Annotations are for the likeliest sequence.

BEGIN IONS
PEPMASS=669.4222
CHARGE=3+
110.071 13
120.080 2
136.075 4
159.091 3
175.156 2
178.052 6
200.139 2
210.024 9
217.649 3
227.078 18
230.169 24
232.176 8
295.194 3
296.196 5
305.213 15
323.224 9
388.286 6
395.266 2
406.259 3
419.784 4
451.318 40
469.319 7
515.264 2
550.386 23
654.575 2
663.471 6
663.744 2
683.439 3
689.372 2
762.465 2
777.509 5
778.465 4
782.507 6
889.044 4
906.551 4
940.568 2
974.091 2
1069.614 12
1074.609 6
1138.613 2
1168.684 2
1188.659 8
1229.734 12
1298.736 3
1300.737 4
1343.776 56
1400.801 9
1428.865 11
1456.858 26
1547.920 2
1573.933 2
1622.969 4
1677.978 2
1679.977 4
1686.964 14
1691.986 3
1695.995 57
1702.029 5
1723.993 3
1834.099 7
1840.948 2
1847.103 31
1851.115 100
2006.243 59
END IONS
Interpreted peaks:
y_1: 451.318
y_2: 550.386
y_3: 663.471
y_4: 777.509
y_5: 906.551
y_6: 1069.614
y_7: 1168.684
b_1: 406.259
b_2^2: 419.784
b_3^2: 469.319
b_5: 1229.734
b_6: 1343.776
b_7: 1456.858
b_8^2: 778.465
y_1-NH3^2: 217.649
a_7: 1428.865
prec-NH3^3: 663.744
prec: 2006.243
imm. Y: 136.075
cleaved tag: 305.213
Ranked matches:
  [+304.2071]-TK[+304.2071]VYENIVK[+304.2071] - 99%
Modifications: a TMTpro tag on the N-terminus, a TMTpro tag on K2 and a TMTpro tag on K9
Precursor error: +2.7 ppm
Share of listed intensity explained: 42%
Cleavages seen: 8 of 8
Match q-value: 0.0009
Observed mass: 2005.245 Da
Residues whose order the peaks leave open: none

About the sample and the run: Protein digestion was performed with trypsin. Instrument of acquisition: Orbitrap Exploris 480. Processing: isotope clusters collapsed and converted to charge 1; other peaks left as measured.